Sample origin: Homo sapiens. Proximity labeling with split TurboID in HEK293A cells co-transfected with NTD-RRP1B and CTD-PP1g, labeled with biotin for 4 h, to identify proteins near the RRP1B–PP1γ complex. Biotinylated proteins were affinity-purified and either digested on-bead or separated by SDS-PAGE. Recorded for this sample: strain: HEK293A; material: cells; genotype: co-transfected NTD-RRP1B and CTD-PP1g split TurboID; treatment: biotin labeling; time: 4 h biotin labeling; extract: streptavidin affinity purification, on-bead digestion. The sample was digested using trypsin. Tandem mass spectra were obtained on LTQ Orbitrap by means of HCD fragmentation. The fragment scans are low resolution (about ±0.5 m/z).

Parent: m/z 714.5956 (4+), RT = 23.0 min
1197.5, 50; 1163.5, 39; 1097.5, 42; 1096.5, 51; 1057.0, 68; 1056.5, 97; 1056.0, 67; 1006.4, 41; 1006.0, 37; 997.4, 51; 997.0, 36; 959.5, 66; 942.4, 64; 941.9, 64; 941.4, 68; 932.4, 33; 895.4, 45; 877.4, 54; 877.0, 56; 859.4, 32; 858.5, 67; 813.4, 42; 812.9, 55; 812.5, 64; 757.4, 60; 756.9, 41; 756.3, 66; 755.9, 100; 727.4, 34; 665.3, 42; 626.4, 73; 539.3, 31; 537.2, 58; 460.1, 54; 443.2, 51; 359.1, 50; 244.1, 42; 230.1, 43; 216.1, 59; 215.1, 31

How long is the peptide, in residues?
Residue count: 27.

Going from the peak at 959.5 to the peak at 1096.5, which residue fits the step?
The match is histidine (H): gap 137.0, residue mass 137.1.

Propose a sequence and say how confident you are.
SVTNEDVTQEELGGAKTHTTMSGVAHR, probability 99%

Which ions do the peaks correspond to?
{"y(5)": 539.3, "y(6)": 626.4, "y(14)^2 or b(7)-H2O": 727.4, "y(15)^2": 755.9, "y(7)": 757.4, "y(16)^2": 812.5, "y(8)": 858.5, "y(8) M+1": 859.4, "y(17)^2": 877.0, "y(18)^2": 941.4, "y(9)": 959.5, "y(19)^2": 1006.0, "y(20)^2": 1056.5, "y(10)": 1096.5, "y(10) M+1": 1097.5, "y(22)^2": 1163.5, "y(11)": 1197.5}

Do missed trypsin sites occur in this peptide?
1, namely after K16.